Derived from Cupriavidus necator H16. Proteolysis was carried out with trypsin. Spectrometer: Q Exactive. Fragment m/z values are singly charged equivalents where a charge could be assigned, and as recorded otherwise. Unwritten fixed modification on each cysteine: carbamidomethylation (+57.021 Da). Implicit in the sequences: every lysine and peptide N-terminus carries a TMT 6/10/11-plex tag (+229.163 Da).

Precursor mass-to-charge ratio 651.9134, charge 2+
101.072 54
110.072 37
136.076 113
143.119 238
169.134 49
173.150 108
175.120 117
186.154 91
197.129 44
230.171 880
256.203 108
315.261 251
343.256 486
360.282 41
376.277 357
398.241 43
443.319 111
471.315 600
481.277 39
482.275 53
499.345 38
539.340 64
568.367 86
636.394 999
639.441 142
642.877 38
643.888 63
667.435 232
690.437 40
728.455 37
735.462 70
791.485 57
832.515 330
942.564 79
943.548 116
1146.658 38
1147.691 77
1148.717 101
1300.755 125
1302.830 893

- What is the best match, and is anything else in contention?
  1. LQPVPYK | 99%

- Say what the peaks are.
  376.277	y1
539.340	y2
636.394	y3
735.462	y4
832.515	y5
343.256	b1
471.315	b2
568.367	b3
667.435	b4
943.548	y6-NH3
315.261	a1
443.319	a2
639.441	a4
1302.830	parent
169.134	int(PV-CO)
197.129	int(PV)
101.072	Imm-Q
136.076	Imm-Y
230.171	whole tag

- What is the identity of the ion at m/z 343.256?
  m/z 343.256 is due to b1, that is, the first residue (L), charge 1+.

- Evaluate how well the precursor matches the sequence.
  m/z (calc) = 651.9129; error = +0.7 ppm.

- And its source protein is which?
  Probable extra-cytoplasmic solute receptor (H16_B2001, Q0JZP1), residues 179 to 185; number of other genes with the same peptide: 1.

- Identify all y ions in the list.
  y1, y2, y3, y4 and y5.